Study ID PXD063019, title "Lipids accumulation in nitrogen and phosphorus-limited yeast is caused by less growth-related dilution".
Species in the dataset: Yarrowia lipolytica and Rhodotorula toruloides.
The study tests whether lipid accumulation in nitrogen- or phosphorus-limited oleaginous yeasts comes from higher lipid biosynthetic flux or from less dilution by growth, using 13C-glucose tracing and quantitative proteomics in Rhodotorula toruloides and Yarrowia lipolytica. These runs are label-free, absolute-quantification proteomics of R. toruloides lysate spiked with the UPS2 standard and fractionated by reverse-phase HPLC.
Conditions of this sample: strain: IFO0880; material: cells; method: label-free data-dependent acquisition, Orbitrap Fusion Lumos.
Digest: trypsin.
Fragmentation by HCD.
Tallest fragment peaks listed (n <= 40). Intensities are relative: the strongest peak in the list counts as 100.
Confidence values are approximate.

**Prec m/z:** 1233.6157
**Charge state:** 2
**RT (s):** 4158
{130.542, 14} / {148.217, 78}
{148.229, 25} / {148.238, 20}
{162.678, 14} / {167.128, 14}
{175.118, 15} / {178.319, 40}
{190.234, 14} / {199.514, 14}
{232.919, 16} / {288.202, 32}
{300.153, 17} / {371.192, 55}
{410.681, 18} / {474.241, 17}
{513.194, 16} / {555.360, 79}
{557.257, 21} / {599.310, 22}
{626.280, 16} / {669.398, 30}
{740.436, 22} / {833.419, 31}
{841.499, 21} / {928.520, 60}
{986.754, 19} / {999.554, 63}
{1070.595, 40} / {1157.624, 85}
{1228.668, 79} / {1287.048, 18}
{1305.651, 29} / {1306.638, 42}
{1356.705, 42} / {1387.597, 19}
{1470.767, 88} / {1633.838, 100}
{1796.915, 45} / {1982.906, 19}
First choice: LDAAIDAYYNQASAASTANPAVLR (confidence 99%)
Monoisotopic mass: 2465.2187 Da
Precursor error: -0.7 ppm
Intensity explained: 67%
Backbone bonds with an ion: 18 of 23
Protein match: Defective in cullin neddylation protein (FGENESH: predicted gene_13.166, A0A0K3CPU2)
Position in protein: 62-85
Residues whose order the peaks leave open: L1-A3, I5-D6, P20-V22
Peak identities: 175.118 (y1+), 288.202 (y2+), 300.153 (b3+), 371.192 (b4+), 513.194 (int(DAYY)), 555.360 (y5+), 599.310 (b6+), 669.398 (y6+), 740.436 (y7+), 833.419 (b8+), 841.499 (y8+), 928.520 (y9+), 999.554 (y10+), 1070.595 (y11+), 1157.624 (y12+), 1228.668 (y13+), 1356.705 (y14+), 1470.767 (y15+), 1633.838 (y16+), 1796.915 (y17+)